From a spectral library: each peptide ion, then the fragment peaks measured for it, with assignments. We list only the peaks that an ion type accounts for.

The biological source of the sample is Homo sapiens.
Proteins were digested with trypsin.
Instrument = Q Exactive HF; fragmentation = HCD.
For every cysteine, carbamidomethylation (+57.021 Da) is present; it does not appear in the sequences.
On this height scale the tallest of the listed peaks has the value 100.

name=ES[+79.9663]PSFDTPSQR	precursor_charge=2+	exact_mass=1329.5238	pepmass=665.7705
#peak_mz,rel_int,label
120.081,23,imm(F)
175.120,18,y1
297.049,11,b2
487.264,100,y4
508.745,9,y9-H2O 2+
517.752,29,y9 2+
530.232,13,b5-H3PO4
588.312,51,y5
616.782,16,parent-H3PO4 2+
703.340,61,y6
850.409,34,y7
919.428,9,y8-H2O
937.442,25,y8
1034.491,18,y9
Reliability: near certain, 99%

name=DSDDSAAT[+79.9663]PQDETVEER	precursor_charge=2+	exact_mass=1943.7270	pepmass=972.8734
#peak_mz,rel_int,label
175.072,3,a2
175.120,8,y1
185.056,2,b2-H2O
203.067,7,b2
226.119,2,PQ internal
300.083,6,b3-H2O
304.163,10,y2
318.094,11,b3
345.142,3,DSAA internal
389.131,3,DDSA internal
415.111,3,b4-H2O
433.122,9,b4
433.206,16,y3
502.143,4,b5-H2O
520.154,11,b5
532.275,7,y4
551.756,6,y9 2+
573.181,14,b6-H2O
591.192,15,b6
593.275,7,y10-H3PO4 2+
628.794,15,y11-H3PO4 2+
633.322,11,y5
644.219,7,b7-H2O
662.229,9,b7
664.312,3,y12-H3PO4 2+
707.828,8,y13-H3PO4 2+
745.266,21,b8-H3PO4
762.366,9,y6
765.344,5,y14-H3PO4 2+
877.395,11,y7
923.886,61,parent-H3PO4 2+
970.378,3,b10-H3PO4
1005.451,5,y8
1084.492,3,y9-H2O
1102.505,100,y9
1185.542,38,y10-H3PO4
1214.446,3,b12-H3PO4
1256.580,26,y11-H3PO4
1265.510,6,y10-H2O
1283.519,9,y10
1327.620,7,y12-H3PO4
1354.558,17,y11
1414.558,4,b14-H3PO4
1414.651,3,y13-H3PO4
1425.592,8,y12
Reliability: near certain, 99%

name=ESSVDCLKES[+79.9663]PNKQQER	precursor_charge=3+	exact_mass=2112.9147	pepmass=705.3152
#peak_mz,rel_int,label
159.114,16,SV-CO internal
175.120,23,y1
187.108,10,SV internal
189.088,22,a2
199.072,18,b2-H2O
217.083,11,b2
286.104,25,b3-H2O
304.115,15,b3
385.173,17,b4-H2O
432.222,11,y3
450.241,21,y7 2+
500.200,9,b5-H2O
560.281,23,y4
613.319,12,y10-H3PO4 2+
633.289,10,y15 3+
662.301,22,y16 3+
669.862,15,y11-H3PO4 2+
672.656,34,parent-H3PO4 3+
688.375,9,y5
699.312,100,parent-H2O 3+
718.850,12,y11 2+
749.879,10,y12-H3PO4 2+
807.392,79,y13-H3PO4 2+
847.868,13,y13-NH3 2+
856.380,58,y13 2+
856.925,12,y14-H3PO4 2+
899.472,7,y7
900.443,21,y15-H3PO4 2+
900.944,32,y15-H3PO4 2+ isotope
905.914,17,y14 2+
949.428,20,y15 2+
1097.533,8,y9-H3PO4
Reliability: near certain, 99%